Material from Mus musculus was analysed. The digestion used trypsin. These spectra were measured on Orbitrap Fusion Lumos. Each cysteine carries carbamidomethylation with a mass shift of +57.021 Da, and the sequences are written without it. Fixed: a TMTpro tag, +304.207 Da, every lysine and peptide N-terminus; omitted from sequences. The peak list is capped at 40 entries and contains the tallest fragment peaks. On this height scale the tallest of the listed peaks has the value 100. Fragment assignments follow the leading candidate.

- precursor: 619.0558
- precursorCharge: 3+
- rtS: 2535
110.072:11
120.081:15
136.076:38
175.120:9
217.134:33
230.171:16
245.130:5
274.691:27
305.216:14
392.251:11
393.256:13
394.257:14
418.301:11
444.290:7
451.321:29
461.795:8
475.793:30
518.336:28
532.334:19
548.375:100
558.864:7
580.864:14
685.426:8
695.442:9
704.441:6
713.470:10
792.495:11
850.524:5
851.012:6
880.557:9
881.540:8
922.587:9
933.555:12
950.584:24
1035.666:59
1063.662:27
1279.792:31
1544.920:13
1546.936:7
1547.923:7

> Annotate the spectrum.
* 451.321 = y1 +K
* 548.375 = y2 +P
* 274.691 = y2(2+)
* 695.442 = y3 +F
* 792.495 = y4 +P
* 950.584 = b6
* 475.793 = b6(2+)
* 1063.662 = b7 +L
* 532.334 = b7(2+)
* 580.864 = b8(2+) +P
* 713.470 = b4-NH3
* 933.555 = b6-NH3
* 922.587 = a6
* 1035.666 = a7
* 217.134 = internal-PF-CO
* 245.130 = internal-PF
* 120.081 = immonium F
* 136.076 = immonium Y
* 305.216 = tag ion

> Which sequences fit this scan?
RVIGYGLPFPK [confident]

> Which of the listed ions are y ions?
y1, y2, y3 and y4.

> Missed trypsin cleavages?
1 missed: after R1.

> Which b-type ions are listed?
b6, b7 and b8.

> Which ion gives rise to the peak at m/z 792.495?
m/z 792.495 is y4: the last 4 residues (PFPK), charge 1+.